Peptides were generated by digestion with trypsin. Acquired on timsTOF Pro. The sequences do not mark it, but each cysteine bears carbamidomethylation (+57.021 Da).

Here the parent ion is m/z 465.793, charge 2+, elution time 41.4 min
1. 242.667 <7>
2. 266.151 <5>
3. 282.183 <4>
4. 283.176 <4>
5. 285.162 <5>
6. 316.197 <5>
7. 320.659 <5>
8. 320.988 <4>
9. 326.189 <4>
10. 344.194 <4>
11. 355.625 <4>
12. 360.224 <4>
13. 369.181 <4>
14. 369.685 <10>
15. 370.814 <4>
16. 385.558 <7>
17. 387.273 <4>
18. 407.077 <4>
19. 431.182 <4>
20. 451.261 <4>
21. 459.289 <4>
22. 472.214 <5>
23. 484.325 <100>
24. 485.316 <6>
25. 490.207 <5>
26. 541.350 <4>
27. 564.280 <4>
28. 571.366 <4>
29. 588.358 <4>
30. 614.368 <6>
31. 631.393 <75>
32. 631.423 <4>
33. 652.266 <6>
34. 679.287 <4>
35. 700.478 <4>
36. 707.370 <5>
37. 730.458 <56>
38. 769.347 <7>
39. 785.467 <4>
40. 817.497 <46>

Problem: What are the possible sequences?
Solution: LSVFPVLR
Match confidence: 99%

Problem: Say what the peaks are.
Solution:
| m/z | ion |
|---|---|
| 484.325 | y4 |
| 631.393 | y5 |
| 730.458 | y6 |
| 817.497 | y7 |
| 242.667 | y4^2+ |
| 614.368 | y5-17 |
| 316.197 | y5^2+ |
| 282.183 | b3-18 |
| 387.273 | y3 |

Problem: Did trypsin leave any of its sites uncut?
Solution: None present.

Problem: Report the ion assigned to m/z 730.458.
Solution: m/z 730.458, ion y6, the last 6 residues (VFPVLR), charge 1+.

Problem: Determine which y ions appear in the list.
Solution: y3, y4, y5, y6 and y7.